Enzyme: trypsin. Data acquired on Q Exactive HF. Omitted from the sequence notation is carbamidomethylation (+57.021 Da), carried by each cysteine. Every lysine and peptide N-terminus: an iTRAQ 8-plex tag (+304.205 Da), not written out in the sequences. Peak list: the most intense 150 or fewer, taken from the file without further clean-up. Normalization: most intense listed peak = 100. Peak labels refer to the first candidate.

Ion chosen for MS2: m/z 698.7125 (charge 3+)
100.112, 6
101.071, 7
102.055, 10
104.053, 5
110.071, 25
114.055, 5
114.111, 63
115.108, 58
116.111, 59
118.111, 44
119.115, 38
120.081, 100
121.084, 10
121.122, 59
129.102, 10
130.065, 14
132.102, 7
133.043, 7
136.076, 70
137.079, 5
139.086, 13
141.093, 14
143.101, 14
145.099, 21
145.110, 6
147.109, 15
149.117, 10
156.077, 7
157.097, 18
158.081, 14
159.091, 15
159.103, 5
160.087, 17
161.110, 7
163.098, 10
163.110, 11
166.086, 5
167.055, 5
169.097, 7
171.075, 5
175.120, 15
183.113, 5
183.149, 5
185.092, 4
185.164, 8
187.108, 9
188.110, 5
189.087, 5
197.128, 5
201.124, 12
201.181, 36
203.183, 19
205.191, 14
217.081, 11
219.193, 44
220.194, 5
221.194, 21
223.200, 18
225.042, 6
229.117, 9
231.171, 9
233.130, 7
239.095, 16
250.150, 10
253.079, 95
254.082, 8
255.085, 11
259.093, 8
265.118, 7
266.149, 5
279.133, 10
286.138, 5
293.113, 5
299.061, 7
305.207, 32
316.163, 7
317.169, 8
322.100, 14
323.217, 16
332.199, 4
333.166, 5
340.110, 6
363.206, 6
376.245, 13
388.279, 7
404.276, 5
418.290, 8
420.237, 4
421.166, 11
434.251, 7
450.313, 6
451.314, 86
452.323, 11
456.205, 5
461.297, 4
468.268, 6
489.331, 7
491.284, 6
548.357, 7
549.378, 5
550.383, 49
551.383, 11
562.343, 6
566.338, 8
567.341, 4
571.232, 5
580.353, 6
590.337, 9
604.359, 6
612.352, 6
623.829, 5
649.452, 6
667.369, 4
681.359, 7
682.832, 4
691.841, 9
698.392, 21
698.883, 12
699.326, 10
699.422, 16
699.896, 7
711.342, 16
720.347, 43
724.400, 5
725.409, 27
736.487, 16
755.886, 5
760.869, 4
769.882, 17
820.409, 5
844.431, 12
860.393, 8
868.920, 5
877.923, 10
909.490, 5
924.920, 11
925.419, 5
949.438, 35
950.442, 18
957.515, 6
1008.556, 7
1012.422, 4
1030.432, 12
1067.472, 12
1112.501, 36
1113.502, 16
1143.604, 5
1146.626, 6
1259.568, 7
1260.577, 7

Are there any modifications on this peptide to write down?
No, there is none to report.

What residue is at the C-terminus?
Residue: lysine (K).

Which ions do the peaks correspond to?
reporter (114.11); reporter (115.11); reporter (116.11); reporter (118.11); reporter (119.12); reporter (121.12); imm Y (136.08); imm Y M+1 (137.08); b1 (376.25); y1 (451.31); b2 (489.33); y2 (550.38); y2 M+1 (551.38); b3 (604.36); y3 (649.45); y4 (736.49); b6 (949.44); b6 M+1 (950.44); b7 (1112.50); b7 M+1 (1113.50); b8 (1259.57); b8 M+1 (1260.58)

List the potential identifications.
AIDDDDYFVSVVK - confident